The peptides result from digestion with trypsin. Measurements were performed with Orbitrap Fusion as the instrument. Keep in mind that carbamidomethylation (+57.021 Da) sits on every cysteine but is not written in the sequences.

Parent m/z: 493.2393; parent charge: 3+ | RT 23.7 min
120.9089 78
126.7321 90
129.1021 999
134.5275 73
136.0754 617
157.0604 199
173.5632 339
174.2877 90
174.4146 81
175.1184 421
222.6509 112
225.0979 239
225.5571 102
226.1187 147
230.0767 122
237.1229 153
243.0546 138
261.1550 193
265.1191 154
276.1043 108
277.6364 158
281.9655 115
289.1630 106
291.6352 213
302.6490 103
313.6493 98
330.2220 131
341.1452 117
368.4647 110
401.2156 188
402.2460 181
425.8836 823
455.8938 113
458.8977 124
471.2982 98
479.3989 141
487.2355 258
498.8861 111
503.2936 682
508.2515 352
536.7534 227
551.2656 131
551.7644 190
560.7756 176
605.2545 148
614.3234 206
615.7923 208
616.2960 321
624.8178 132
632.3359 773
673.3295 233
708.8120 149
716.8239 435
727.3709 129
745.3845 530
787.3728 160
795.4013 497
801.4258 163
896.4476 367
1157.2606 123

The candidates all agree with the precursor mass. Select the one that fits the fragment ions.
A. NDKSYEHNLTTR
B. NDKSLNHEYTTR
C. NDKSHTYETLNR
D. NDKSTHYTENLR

Candidate C, NDKSHTYETLNR. How many b and y ions match? 4 for A, 4 for B, 11 for C and 7 for D.

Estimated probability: 99%
Assigned peaks:
m/z 136.0754: Y immonium
m/z 175.1184: y1
m/z 225.0979: internal SH
m/z 230.0767: b2
m/z 237.1229: internal TY-CO
m/z 265.1191: internal TY
m/z 289.1630: y2
m/z 291.6352: b5++
m/z 341.1452: b3-NH3
m/z 402.2460: y3
m/z 487.2355: precursor-H2O+++
m/z 503.2936: y4
m/z 508.2515: y8-H2O++
m/z 551.7644: y9-H2O++
m/z 560.7756: y9++
m/z 614.3234: y5-H2O
m/z 624.8178: y10++
m/z 632.3359: y5
m/z 673.3295: y11-H2O++
m/z 795.4013: y6
m/z 896.4476: y7